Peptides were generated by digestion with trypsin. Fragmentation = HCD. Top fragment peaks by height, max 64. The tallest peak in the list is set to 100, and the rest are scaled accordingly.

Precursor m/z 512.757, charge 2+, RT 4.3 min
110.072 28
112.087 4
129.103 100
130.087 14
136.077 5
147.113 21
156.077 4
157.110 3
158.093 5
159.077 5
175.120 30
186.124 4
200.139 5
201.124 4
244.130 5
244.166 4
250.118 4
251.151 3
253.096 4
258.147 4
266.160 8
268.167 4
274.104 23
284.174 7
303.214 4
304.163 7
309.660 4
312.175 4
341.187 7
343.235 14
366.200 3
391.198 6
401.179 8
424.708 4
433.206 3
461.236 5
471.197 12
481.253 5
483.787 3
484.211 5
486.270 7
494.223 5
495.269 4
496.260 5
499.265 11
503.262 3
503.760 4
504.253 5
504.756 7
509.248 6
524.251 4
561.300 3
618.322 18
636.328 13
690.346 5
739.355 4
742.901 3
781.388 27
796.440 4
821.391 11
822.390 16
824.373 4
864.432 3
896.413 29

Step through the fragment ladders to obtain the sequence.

The precursor's neutral mass is 1023.499 Da, given m/z 512.757 and charge 2+.

In the y series, reading runs from the C-terminus and begins at water plus a proton (19.018):
y1 175.120: +156.102 = R
y2 304.163: +129.043 = E
y3 433.206: +129.043 = E
y4 561.300: +128.094 = K
y5 618.322: +57.022 = G
y6 781.388: +163.066 = Y
y7 896.413: +115.025 = D
What remains between the final y ion and the whole peptide (MH+)? 128.09 = K

The spectrum matches KDYGKEER, whose calculated mass is 1023.499 Da.

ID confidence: 99%
Annotation:
- 175.120: y(1)
- 896.413: y(7)
- 781.388: y(6)
- 618.322: y(5)
- 304.163: y(2)
- 391.198: y(6)^2+
- 244.130: b(2)
- 158.093: y(1)-NH3
- 136.077: imm. Y
- 112.087: imm. R-NH3
- 561.300: y(4)
- 433.206: y(3)
- 157.110: y(1)-H2O
Likely co-fragmented peptide: TGDIHSAGHK, 2+, precursor 511.75. Ions: y(1) 147.113, b(2) 159.077, b(3) 274.104, y(2) 284.174, y(5) 499.265, b(5) 524.251, y(6) 636.328, y(8) 864.432